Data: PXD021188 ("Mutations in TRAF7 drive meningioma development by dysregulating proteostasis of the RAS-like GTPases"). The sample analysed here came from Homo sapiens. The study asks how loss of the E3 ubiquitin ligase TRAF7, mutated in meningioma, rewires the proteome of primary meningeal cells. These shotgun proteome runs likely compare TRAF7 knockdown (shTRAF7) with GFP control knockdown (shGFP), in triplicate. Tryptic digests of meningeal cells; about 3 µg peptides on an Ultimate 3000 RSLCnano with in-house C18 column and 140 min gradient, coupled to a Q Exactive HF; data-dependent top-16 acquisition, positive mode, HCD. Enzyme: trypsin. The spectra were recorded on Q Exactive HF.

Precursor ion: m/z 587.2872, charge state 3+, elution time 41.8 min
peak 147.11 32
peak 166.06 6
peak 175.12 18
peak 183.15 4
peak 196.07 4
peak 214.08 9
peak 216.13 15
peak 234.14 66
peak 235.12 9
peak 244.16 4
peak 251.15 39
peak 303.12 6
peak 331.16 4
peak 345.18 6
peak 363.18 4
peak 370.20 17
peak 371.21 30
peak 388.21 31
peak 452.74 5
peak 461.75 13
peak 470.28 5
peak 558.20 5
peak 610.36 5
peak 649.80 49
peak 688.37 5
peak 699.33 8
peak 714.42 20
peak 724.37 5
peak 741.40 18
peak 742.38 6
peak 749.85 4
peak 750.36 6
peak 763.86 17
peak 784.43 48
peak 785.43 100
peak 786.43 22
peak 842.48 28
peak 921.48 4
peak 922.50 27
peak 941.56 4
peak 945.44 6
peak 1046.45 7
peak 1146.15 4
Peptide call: RALERDPTEDDVESK
Confidence in the match: probable, 90%
Alternatives: n/a
Molecular formula: C71H118N22O30
Theoretical neutral mass: 1758.8384 Da
Precursor error: +0.8 ppm
Bond coverage: 5 of 14
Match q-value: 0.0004
Source protein: Transcriptional repressor p66-alpha (GATAD2A, Q86YP4)
Location: 13-27
Taxon: Homo sapiens
Explained peaks:
| m/z | ion |
|---|---|
| 147.11 | y1 |
| 216.13 | y2-18 |
| 234.14 | y2 |
| 345.18 | y3-18 |
| 363.18 | y3 |
| 371.21 | b6^2+ |
| 558.20 | int. PTEDD |
| 649.80 | b11^2+ |
| 699.33 | b12^2+ |
| 724.37 | b6-17 |
| 741.40 | b6 |
| 763.86 | b13^2+ |
| 921.48 | b8-18 |